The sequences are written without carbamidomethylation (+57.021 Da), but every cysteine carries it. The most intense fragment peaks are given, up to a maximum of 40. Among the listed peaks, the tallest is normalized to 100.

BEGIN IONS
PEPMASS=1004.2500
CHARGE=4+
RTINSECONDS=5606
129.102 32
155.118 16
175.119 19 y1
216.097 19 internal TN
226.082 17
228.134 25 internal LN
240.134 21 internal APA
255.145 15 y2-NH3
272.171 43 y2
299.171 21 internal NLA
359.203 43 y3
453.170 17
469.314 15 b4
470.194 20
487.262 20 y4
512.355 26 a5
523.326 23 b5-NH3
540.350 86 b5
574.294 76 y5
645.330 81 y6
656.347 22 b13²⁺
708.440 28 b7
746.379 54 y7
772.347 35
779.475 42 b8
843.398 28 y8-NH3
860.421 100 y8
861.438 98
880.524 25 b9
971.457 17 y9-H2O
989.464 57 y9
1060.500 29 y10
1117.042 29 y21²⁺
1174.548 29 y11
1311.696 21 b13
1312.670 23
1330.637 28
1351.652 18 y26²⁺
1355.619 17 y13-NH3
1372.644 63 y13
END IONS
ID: KLNLAPAATTSNEPSGNNPPTHLSLDPTNAENTASQSPR as its M+1 isotope [85%]
Molecular formula: C167H270N52O63; Backbone bonds with an ion: 19 of 38; Protein: Death domain-associated protein 6 (DAXX, Q9UER7); Precursor neutral mass: 4012.971 Da (M+1 peak); Residues whose order the peaks leave open: K1-L4, P6-A7, T10-E13, P14-N18, P19-D26, P27-T28

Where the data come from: Sample from Homo sapiens. Recorded for this sample: material: peripheral blood mononuclear cells; treatment: inflammatory stimulation plus dexamethasone; extract: nuclear proteins; method: Q Exactive LC-MS/MS. Peptides were generated by digestion with trypsin. Peptide fragmentation: HCD.